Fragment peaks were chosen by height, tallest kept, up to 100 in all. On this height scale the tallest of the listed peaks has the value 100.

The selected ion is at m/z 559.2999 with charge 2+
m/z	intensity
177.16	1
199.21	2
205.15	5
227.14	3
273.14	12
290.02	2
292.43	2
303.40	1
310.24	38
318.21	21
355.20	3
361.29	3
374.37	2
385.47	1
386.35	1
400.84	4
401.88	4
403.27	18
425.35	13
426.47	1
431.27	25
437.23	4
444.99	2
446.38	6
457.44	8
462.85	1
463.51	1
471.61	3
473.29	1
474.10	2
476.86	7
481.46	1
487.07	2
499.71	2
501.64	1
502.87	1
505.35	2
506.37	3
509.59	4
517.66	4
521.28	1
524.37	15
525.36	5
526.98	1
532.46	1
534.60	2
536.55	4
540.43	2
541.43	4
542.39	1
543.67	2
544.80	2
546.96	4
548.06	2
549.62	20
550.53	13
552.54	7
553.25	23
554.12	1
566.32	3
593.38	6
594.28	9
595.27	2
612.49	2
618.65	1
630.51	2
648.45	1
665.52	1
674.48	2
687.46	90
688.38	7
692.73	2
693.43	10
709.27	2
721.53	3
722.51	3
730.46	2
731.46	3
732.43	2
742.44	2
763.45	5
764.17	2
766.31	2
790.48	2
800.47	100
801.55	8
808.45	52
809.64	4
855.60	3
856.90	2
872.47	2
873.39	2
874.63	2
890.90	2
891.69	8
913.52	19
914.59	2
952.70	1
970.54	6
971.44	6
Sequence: FGIIYVDYK (toss-up); else FGLIYVDYK (toss-up)
Neutral mass: 1116.585 Da
Interpreted peaks under the best match:
ion	m/z
b2	205.15
y2	310.24
b3	318.21
a4	403.27
y3	425.35
y3 isotope	426.47
b4	431.27
y7^2+	457.44
y4-H2O	506.37
y4	524.37
y4 isotope	525.36
a5	566.32
b5	594.28
b5 isotope	595.27
y5	687.46
y5 isotope	688.38
b6	693.43
y6	800.47
y6 isotope	801.55
b7	808.45
b7 isotope	809.64
y7	913.52
y7 isotope	914.59
y8	970.54

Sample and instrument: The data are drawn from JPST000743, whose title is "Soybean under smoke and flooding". The study asks how plant-derived smoke affects early growth of soybean and its tolerance to flooding. Soybean seedlings were treated with 2000 ppm plant-derived smoke or left untreated, with or without flooding stress, and roots including hypocotyl were analysed by gel-free/label-free proteomics and metabolomics. For digestion, trypsin was used. Tandem mass spectra were obtained on LTQ Orbitrap. Expect fragment mass errors of up to 0.5 m/z.